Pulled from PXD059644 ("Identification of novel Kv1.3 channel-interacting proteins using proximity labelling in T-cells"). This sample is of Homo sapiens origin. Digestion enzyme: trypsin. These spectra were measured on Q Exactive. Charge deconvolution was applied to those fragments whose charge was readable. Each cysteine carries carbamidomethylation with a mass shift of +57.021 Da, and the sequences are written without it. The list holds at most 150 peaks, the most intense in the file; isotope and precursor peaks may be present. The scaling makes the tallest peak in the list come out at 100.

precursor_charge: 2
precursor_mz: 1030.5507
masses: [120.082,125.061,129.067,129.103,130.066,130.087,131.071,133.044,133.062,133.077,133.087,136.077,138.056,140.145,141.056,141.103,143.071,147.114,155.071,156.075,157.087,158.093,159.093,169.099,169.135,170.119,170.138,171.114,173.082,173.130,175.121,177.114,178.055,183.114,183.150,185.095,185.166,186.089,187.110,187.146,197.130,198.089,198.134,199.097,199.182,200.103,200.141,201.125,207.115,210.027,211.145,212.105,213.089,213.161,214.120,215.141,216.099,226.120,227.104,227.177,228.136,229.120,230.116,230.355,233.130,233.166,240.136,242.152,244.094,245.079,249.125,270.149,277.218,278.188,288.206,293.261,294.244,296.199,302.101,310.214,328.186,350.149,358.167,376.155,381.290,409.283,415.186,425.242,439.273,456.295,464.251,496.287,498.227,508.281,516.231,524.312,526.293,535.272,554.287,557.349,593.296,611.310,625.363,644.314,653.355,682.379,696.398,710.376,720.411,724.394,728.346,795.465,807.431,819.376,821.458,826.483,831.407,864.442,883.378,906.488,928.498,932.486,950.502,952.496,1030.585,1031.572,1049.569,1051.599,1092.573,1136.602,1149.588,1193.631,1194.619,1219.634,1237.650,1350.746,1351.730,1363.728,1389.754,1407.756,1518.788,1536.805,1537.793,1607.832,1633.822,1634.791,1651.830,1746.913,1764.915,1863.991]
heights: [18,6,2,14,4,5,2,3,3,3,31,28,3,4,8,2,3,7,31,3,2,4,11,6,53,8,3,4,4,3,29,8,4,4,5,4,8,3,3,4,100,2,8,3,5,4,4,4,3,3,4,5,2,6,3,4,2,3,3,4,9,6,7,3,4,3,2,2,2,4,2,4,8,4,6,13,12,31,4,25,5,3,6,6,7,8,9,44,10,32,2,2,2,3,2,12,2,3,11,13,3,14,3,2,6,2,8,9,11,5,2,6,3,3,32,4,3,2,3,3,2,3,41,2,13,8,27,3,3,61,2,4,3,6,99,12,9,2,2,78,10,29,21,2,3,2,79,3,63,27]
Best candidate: VPVLDEGLTSVETYTPAIR (confidence 99%)
Precursor mass error: +1.5 ppm | Share of listed intensity explained: 70% | Backbone bonds with an ion: 16 of 18 | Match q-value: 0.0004 | Source protein: Protein ELYS (AHCTF1, Q8WYP5) | Taxon: Homo sapiens | Residues the ladder does not order: V1-P2, P16-A17
Fragment ions:
Y immonium: 136.077
internal PA-28: 141.103
y1-17: 158.093
internal PA: 169.099
a2: 169.135
a2 isotope: 170.138
internal GL: 171.114
y1: 175.121
internal VL-28: 185.166
internal SV: 187.110
internal LT-28: 187.146
b2: 197.130
b2 isotope: 198.134
internal LD-28: 201.125
internal VL: 213.161
internal LT: 215.141
internal LD: 229.120
internal DE: 245.079
internal TPA: 270.149
b3-18: 278.188
y2: 288.206
b3: 296.199
internal DEG: 302.101
internal PVL: 310.214
a4: 381.290
b4: 409.283
internal LDEG: 415.186
internal PVLD: 425.242
y4-17: 439.273
y4: 456.295
b5: 524.312
internal PVLDE: 554.287
y5: 557.349
internal PVLDEG: 611.310
a6: 625.363
b6: 653.355
a7: 682.379
b7: 710.376
y6: 720.411
y7: 821.458
y17^2: 932.486
y8: 950.502
y9: 1049.569
y10: 1136.602
y11-18: 1219.634
y11: 1237.650
y12: 1350.746
y13-18: 1389.754
y13: 1407.756
y14-18: 1518.788
y14: 1536.805
y15-18: 1633.822
y15-17: 1634.791
y15: 1651.830
y16-18: 1746.913
y16: 1764.915
y17: 1863.991